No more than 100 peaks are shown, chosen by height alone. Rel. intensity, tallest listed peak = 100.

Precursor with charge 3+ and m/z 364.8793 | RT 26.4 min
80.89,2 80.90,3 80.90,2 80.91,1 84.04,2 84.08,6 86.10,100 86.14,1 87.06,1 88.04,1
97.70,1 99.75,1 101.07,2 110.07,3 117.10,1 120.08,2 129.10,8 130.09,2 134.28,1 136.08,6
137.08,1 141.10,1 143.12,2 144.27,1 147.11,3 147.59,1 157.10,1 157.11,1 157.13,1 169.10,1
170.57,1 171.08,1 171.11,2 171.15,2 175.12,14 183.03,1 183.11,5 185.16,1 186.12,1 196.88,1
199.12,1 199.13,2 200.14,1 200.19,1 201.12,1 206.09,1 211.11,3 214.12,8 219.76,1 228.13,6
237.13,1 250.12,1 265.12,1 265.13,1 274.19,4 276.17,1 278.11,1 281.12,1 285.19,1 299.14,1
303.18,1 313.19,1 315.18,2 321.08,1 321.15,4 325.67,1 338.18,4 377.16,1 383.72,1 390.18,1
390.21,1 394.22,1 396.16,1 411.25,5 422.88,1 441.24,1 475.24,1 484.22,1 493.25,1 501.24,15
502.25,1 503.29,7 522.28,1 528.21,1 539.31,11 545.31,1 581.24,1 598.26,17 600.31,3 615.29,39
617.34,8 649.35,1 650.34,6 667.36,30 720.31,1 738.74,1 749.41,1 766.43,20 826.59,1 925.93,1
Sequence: LGGVVQQHVR
Confidence: 0.99
Modifications: none; Formula: C47H81N17O13; Calculated mass: 1091.6200 Da; Backbone bonds with an ion: 8 of 9; Source protein: Syntaxin-12, putative (G4LZ54); Protein positions: 99-108; Taxon: Schistosoma mansoni; Stretches of unproven order: L1-G2
Assigned peaks: 175.12 y1, 274.19 y2, 411.25 y3, 539.31 y4, 667.36 y5, 766.43 y6, 383.72 y6++, 171.11 b2, 228.13 b3, 157.11 y1-H2O, 394.22 y3-NH3, 522.28 y4-NH3, 650.34 y5-NH3, 325.67 y5-NH3++, 749.41 y6-NH3, 143.12 a2, 200.14 a3, 129.10 internal GV-CO, 157.10 internal GV, 214.12 internal GGV, 237.13 internal HV, 313.19 internal GGVV, 493.25 internal VQQH, 84.04 imm Q-NH3, 86.10 imm L/I, 101.07 imm Q, 110.07 imm H

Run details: Taxon: Schistosoma mansoni. Sample conditions: material: esophageal fragment of adult worm; time: adult, 45 days after mouse infection. Digestion was done with trypsin. The instrument was Q Exactive HF.